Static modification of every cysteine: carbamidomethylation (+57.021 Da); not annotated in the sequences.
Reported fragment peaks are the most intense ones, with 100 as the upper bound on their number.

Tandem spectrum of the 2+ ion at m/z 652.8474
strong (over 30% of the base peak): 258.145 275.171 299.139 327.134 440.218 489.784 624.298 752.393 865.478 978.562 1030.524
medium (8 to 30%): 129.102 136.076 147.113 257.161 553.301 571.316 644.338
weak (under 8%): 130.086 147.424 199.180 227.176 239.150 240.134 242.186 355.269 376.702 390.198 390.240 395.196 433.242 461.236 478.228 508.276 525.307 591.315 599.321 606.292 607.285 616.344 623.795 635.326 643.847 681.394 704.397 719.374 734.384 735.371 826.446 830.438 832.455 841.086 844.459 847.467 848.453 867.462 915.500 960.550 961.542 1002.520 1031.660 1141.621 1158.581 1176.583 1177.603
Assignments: 147.113 is y1; 275.171 is y2; 390.198 is y3; 461.236 is y4; 624.298 is y5; 752.393 is y6; 376.702 is y6^2; 865.478 is y7; 433.242 is y7^2; 978.562 is y8; 489.784 is y8^2; 1141.621 is y9; 571.316 is y9^2; 327.134 is b2; 440.218 is b3; 553.301 is b4; 681.394 is b5; 844.459 is b6; 915.500 is b7; 1030.524 is b8; 1158.581 is b9; 129.102 is y1-18; 130.086 is y1-17; 257.161 is y2-18; 258.145 is y2-17; 606.292 is y5-18; 734.384 is y6-18; 735.371 is y6-17; 847.467 is y7-18; 848.453 is y7-17; 960.550 is y8-18; 961.542 is y8-17; 826.446 is b6-18; 299.139 is a2; 525.307 is a4; 643.847 is precursor-18^2; 644.338 is precursor-17^2; 199.180 is int(II-28); 227.176 is int(II); 242.186 is int(IK); 355.269 is int(IIK); 390.240 is int(YII); 478.228 is int(KYAD); 136.076 is immonium Y
Sequence: YYIIKYADQK (0.99)
Modified residues: none; Elemental formula: C63H93N13O17; Monoisotopic mass: 1303.6812 Da; Precursor error: -0.8 ppm; Bonds covered: 9 of 9; Precursor neutral mass: 1303.680 Da; Residues the ladder does not order: none

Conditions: The sample: run type: standard. The experiment used HCD for fragmentation. These are synthetic peptides, not a digest.